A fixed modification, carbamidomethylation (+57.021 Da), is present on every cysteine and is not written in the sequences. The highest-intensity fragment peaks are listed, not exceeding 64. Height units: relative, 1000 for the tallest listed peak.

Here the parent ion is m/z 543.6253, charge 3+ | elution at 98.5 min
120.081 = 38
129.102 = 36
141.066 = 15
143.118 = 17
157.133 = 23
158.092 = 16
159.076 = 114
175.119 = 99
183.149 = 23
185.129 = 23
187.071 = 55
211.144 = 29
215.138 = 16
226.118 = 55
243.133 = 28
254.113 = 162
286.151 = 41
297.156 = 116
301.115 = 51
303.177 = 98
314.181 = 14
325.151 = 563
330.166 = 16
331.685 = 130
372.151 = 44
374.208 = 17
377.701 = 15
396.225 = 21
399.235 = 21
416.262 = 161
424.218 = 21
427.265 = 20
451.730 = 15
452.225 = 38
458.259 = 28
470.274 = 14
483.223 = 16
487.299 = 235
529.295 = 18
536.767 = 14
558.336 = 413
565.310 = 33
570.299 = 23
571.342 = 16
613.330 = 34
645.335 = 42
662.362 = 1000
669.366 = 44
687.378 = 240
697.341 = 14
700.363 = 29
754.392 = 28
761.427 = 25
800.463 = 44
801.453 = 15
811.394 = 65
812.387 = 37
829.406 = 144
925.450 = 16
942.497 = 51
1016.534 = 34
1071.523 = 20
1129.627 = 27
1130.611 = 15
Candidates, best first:
1) DANAKLSELEAALQR, probability 99%
Modified residues: none; Chemical formula: C68H117N21O25; Theoretical neutral mass: 1627.8529 Da; Bonds covered: 13 of 14; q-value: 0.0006; Measured neutral mass: 1627.854 Da
Annotation:
175.119  y1
303.177  y2
416.262  y3
487.299  y4
558.336  y5
687.378  y6
800.463  y7
1016.534  y9
1129.627  y10
565.310  y10^2
187.071  b2
301.115  b3
372.151  b4
613.330  b6
700.363  b7
829.406  b8
942.497  b9
1071.523  b10
158.092  y1-17
286.151  y2-17
399.235  y3-17
470.274  y4-17
669.366  y6-18
483.223  b5-17
811.394  b8-18
812.387  b8-17
159.076  a2
157.133  internal AL-28
185.129  internal AL
215.138  internal EL-28
243.133  internal EL
314.181  internal NAK
330.166  internal LSE
427.265  internal NAKL
458.259  internal KLSE

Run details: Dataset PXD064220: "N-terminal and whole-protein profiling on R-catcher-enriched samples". The material is from Homo sapiens. Recorded for this sample: material: cell line lysate, R-catcher-enriched proteins; treatment: R-catcher pull-down (N-terminal arginylation binder); extract: whole-protein tryptic digest, high-pH RPLC fractionated; fraction: high-pH fraction 04. The proteins were cleaved with trypsin. The spectra come from Q Exactive, and fragmentation was by HCD.